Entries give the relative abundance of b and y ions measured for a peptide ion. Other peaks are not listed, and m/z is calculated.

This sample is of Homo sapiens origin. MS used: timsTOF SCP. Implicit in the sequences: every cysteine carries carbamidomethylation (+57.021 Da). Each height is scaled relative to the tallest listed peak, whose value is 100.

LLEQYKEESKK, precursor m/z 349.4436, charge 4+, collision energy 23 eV
275.208[51] = y(2)
362.240[32] = y(3)
374.714[89] = y(6)^2
456.245[77] = y(7)^2
491.282[65] = y(4)
520.275[100] = y(8)^2
584.796[74] = y(9)^2
620.325[64] = y(5)
748.420[80] = y(6)
911.483[54] = y(7)
1248.647[6] = b(10)

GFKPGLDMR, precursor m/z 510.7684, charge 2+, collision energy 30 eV
306.159[36] = y(2)
421.186[27] = y(3)
430.245[23] = b(4)
487.266[41] = b(5)
591.292[35] = y(5)
688.345[100] = y(6)
715.377[39] = b(7)
816.440[16] = y(7)

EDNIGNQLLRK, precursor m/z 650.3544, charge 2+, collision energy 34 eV
245.077[39] = b(2)
303.214[26] = y(2)
359.120[100] = b(3)
416.298[66] = y(3)
472.204[73] = b(4)
529.225[25] = b(5)
529.382[47] = y(4)
643.268[20] = b(6)
657.441[41] = y(5)
771.327[53] = b(7)
771.484[38] = y(6)
828.505[54] = y(7)
941.589[21] = y(8)
1055.632[21] = y(9)
1153.596[12] = b(10)

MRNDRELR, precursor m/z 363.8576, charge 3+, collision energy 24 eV
287.177[62] = y(4)^2
288.149[74] = b(2)
288.203[51] = y(2)
337.164[82] = b(5)^2
344.690[70] = y(5)^2
401.685[100] = b(6)^2
401.712[68] = y(6)^2
402.192[73] = b(3)
417.246[51] = y(3)
458.227[58] = b(7)^2
517.219[85] = b(4)
573.347[45] = y(4)

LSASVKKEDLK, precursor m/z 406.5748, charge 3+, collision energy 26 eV
260.197[80] = y(2)
458.261[13] = b(5)
479.764[79] = b(9)^2
504.266[76] = y(4)
509.301[42] = y(9)^2
552.817[100] = y(10)^2
586.356[73] = b(6)
632.361[70] = y(5)
760.456[74] = y(6)
859.525[33] = y(7)
946.557[50] = y(8)
958.520[48] = b(9)

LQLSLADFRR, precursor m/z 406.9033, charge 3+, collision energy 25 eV
331.220[63] = y(2)
389.222[61] = y(6)^2
432.738[7] = y(7)^2
478.288[99] = y(3)
489.280[78] = y(8)^2
553.309[100] = y(9)^2
664.353[47] = y(5)
777.437[34] = y(6)
864.469[7] = y(7)

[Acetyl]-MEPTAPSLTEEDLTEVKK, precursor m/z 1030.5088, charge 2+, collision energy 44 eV
275.208[46] = y(2)
374.276[61] = y(3)
501.201[100] = b(4)
572.238[77] = b(5)
717.451[86] = y(6)
1191.610[29] = y(10)

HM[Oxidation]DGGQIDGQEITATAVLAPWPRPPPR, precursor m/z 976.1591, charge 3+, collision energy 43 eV
285.102[100] = b(2)
400.129[64] = b(3)
466.277[67] = y(4)
528.214[85] = b(10)^2
642.230[47] = b(6)
735.320[70] = b(14)^2
755.314[38] = b(7)
870.341[25] = b(8)
870.896[7] = b(17)^2
1029.068[51] = y(19)^2
1086.582[83] = y(20)^2
1143.124[27] = y(21)^2

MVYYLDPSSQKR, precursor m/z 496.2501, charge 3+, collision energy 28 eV
351.698[80] = y(6)^2
409.212[95] = y(7)^2
518.305[57] = y(4)
547.285[81] = y(9)^2
605.337[60] = y(5)
628.817[100] = y(10)^2
702.389[65] = y(6)
817.416[7] = y(7)
930.500[67] = y(8)
1093.564[33] = y(9)

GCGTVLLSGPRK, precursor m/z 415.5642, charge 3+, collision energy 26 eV
272.664[75] = y(5)^2
400.267[43] = y(3)
435.282[7] = y(8)^2
457.288[73] = y(4)
475.197[54] = b(5)
544.320[100] = y(5)
657.404[48] = y(6)
770.488[34] = y(7)
869.557[50] = y(8)

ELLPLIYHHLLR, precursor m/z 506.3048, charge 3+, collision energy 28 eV
243.134[36] = b(2)
269.677[100] = y(4)^2
288.203[42] = y(2)
338.206[48] = y(5)^2
356.218[73] = b(3)
401.287[53] = y(3)
419.738[73] = y(6)^2
476.280[69] = y(7)^2
532.822[75] = y(8)^2
538.346[71] = y(4)
566.355[30] = b(5)
581.348[96] = y(9)^2
637.890[6] = y(10)^2
675.405[54] = y(5)
838.468[34] = y(6)
951.552[19] = y(7)
1064.636[20] = y(8)

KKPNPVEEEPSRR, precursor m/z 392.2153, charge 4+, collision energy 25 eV
257.197[34] = b(2)
258.156[44] = y(4)^2
283.176[43] = b(5)^2
322.677[33] = y(5)^2
332.711[24] = b(6)^2
387.199[30] = y(6)^2
418.252[37] = y(3)
451.720[100] = y(7)^2
468.293[36] = b(4)
501.254[64] = y(8)^2
515.305[23] = y(4)
549.781[45] = y(9)^2
606.802[37] = y(10)^2
644.347[23] = y(5)
655.328[48] = y(11)^2
773.390[8] = y(6)
902.433[28] = y(7)
1001.501[18] = y(8)